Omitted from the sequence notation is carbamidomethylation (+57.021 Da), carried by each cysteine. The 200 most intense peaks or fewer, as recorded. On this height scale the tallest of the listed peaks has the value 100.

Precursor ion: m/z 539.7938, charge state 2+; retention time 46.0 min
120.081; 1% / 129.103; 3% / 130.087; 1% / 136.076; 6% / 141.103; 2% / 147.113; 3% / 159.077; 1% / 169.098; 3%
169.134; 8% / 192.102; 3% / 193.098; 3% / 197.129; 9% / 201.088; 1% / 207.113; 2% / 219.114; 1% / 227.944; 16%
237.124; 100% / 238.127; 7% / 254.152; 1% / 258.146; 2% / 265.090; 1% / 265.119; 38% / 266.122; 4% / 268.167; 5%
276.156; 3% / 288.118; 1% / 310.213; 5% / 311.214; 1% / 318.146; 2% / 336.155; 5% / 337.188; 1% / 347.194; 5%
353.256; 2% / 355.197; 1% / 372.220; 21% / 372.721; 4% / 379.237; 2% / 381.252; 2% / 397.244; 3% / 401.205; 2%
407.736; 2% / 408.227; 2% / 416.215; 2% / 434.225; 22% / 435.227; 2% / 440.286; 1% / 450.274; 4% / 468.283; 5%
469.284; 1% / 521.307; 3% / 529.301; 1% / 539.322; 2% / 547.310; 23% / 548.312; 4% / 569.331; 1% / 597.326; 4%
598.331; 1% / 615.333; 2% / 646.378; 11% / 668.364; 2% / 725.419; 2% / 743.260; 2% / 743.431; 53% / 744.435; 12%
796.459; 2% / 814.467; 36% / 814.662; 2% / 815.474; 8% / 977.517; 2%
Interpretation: TYLKPDVDK
Confidence in the match: 75%
Observed mass: 1077.573 Da
Fragment annotation:
a(2)	237.124
b(2)	265.119
y(7)	814.467
y(7) 13C	815.474
a(2) 13C	238.127
Y immonium	136.076
b(2) 13C	266.122
y(1)	147.113
y(1)-H2O	129.103
y(7)(2+)	407.736
y(7)-H2O	796.459
y(8)	977.517
y(1)-NH3	130.087

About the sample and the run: Organisms in this study: Mus musculus and Heterocephalus glaber. Sample conditions: extract: in-gel tryptic digest. Proteins were subjected to digestion with trypsin. The measurements used Orbitrap Exploris 480 as the mass spectrometer and HCD for fragmentation.